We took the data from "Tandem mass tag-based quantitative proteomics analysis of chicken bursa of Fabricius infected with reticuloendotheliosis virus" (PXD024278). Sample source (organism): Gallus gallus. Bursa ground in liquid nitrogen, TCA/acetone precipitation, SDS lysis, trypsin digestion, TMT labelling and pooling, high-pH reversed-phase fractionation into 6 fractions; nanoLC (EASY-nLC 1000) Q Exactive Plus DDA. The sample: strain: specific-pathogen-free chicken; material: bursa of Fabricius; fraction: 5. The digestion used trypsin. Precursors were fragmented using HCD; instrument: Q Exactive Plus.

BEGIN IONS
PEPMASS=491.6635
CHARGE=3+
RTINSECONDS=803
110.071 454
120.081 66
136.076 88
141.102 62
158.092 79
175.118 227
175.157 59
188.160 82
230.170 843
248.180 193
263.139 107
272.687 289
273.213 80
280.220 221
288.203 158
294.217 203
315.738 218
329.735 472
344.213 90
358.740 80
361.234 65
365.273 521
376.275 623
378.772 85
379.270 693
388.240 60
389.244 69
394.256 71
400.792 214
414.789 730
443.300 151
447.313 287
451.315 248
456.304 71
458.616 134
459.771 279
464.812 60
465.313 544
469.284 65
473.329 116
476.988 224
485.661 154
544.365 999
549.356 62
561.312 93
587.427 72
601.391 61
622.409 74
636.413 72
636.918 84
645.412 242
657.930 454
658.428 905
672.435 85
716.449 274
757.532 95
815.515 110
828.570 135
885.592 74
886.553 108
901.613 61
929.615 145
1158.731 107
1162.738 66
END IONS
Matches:
#1 [+229.1629]-K[+229.1629]AVATPAK[+229.1629]	almost certain
Modifications: a TMT 6/10/11-plex tag on the N-terminus, a TMT 6/10/11-plex tag on K1 and a TMT 6/10/11-plex tag on K8
Theoretical neutral mass: 1471.9695 Da
Intensity explained: 51%
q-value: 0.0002
Source protein: Nucleolin (NCL, P15771)
Residues: 81-88
Annotation: 544.365 (y(3)), 230.170 (cleaved tag), 414.789 (b(4)++), 379.270 (b(3)++), 376.275 (y(1)), 465.313 (b(5)++), 329.735 (b(2)++), 272.687 (y(3)++), 447.313 (y(2)), 716.449 (y(5)), 645.412 (y(4)), 294.217 (b(1)++), 485.661 (precursor-H2O+++), 929.615 (b(5)), 828.570 (b(4)), 815.515 (y(6)), 886.553 (y(7)), 757.532 (b(3)), 587.427 (b(1)), 456.304 (b(5)-H2O++), 549.356 (b(7)++)